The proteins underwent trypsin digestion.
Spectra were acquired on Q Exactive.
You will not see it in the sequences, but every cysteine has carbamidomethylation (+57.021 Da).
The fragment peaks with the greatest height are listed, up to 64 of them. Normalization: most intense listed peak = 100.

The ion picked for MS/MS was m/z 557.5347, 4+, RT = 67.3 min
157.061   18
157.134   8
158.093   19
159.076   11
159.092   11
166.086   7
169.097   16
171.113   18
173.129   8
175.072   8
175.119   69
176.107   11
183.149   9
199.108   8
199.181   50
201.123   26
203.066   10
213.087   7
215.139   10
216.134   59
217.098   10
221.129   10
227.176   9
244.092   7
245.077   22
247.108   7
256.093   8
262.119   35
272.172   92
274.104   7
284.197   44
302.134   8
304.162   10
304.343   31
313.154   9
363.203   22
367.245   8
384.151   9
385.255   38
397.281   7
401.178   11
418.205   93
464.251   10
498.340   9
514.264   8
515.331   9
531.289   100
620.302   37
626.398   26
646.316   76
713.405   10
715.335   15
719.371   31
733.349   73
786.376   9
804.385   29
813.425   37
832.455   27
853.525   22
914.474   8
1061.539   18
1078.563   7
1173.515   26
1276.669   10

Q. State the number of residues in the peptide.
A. 19 residues in total.

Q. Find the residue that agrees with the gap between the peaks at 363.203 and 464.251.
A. The two peaks differ by 101.048; this matches threonine (T), residue mass 101.048.

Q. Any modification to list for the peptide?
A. None to report.

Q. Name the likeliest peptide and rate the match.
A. SKFTPLRPYEGFASDLNER [99%]

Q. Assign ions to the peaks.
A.
531.289: y4
418.205: y3
646.316: y5
733.349: y6
175.119: y1
216.134: b2
804.385: y7
363.203: b3
158.093: y1-NH3
1061.539: y18-H2O++
715.335: y6-H2O
159.076: int(AS)
401.178: y3-NH3
304.162: y2
203.066: int(SD)
1276.669: b11
464.251: b4
786.376: y7-H2O
199.108: b2-NH3
256.093: int(ASD-H2O)
175.072: int(SD-CO)
514.264: y4-NH3
367.245: int(PLR)
244.092: int(NE)
274.104: int(ASD)

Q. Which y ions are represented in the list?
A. y1, y2, y3, y4, y5, y6 and y7.

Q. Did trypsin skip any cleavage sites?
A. Total missed: 1 (after K2).

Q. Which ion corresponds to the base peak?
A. For m/z 531.289, the assignment is y4: the last 4 residues (LNER), charge 1+.

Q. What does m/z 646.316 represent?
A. The peak at m/z 646.316 comes from y5, that is, the last 5 residues (DLNER), charge 1+.